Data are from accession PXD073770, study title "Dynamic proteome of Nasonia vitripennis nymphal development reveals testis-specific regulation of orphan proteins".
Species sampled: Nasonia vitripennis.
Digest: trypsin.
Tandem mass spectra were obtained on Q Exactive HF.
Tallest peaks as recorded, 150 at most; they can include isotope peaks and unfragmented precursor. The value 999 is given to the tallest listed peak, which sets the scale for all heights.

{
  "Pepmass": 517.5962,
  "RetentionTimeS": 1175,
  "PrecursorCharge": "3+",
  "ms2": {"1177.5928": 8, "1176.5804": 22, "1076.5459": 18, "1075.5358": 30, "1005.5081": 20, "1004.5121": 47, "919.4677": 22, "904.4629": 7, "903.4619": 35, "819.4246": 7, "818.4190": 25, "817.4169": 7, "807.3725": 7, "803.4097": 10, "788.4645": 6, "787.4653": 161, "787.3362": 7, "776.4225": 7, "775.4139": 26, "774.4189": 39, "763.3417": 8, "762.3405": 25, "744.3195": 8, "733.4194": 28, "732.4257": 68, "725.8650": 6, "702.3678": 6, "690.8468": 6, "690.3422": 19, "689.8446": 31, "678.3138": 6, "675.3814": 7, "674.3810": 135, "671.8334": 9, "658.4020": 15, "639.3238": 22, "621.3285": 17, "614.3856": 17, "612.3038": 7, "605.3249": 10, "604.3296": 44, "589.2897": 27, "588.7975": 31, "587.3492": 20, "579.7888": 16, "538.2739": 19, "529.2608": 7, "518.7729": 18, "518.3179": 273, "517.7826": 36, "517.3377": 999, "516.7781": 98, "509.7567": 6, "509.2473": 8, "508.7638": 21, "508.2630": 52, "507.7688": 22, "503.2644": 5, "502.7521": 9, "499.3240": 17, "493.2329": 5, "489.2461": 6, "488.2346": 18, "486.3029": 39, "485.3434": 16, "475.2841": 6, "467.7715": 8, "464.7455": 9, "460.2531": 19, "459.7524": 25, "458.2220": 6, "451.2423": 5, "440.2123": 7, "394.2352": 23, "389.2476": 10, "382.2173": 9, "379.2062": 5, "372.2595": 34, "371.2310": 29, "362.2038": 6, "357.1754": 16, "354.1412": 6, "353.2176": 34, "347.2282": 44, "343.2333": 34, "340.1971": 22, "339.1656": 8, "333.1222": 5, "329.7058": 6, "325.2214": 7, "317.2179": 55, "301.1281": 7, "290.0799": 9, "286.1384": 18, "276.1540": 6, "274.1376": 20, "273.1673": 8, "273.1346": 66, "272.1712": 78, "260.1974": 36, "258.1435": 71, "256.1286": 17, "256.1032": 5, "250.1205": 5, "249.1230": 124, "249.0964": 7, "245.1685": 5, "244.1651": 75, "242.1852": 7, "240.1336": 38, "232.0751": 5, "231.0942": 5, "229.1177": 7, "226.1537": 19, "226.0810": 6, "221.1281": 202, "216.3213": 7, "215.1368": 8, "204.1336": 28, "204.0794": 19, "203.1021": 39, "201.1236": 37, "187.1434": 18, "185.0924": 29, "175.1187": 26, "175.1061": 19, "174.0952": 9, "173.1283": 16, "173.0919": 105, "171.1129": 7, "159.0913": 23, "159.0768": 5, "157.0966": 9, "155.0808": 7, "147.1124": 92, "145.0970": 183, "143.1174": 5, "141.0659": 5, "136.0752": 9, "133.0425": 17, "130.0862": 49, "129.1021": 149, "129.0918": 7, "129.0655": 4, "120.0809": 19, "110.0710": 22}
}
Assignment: TATTTATEC[Carbamidomethyl]EIKPK
How sure: 99%
Intensity explained: 26%; Source protein: NADH dehydrogenase [ubiquinone] 1 beta subcomplex subunit 11, mitochondrial (103317220, A0A7M7HF70); Organism: Nasonia vitripennis; Precursor neutral mass: 1549.767 Da
What each peak is:
y1 147.11
y2 244.17
y3 372.26
y4 485.34
y5 614.39
y6 774.42
y7 903.46
y8 1004.51
y8^2 502.75
y9 1075.54
y9^2 538.27
y10 1176.58
y10^2 588.80
y11^2 639.32
y12^2 689.84
b2 173.09
y1-H2O 129.10
y1-NH3 130.09
y2-H2O 226.15
y10-H2O^2 579.79
b2-H2O 155.08
b3-H2O 256.13
b4-H2O 357.18
b5-H2O 458.22
b6-H2O 529.26
a2 145.10
ATT internal 274.14
EIK-H2O internal 353.22
EIK internal 371.23
C(cam) immonium 133.04
b2 isotope 174.10
y2 isotope 245.17
y12^2 isotope 690.34
y12^2 2nd isotope 690.85
y7 isotope 904.46
y8 isotope 1005.51
y9 isotope 1076.55
y10 isotope 1177.59
Looks chimeric with: C[Carbamidomethyl]ATITPDEK [z=2] - b2 232.08, y2 276.15, b3 333.12, y4 488.23, y6 702.37, y7 803.41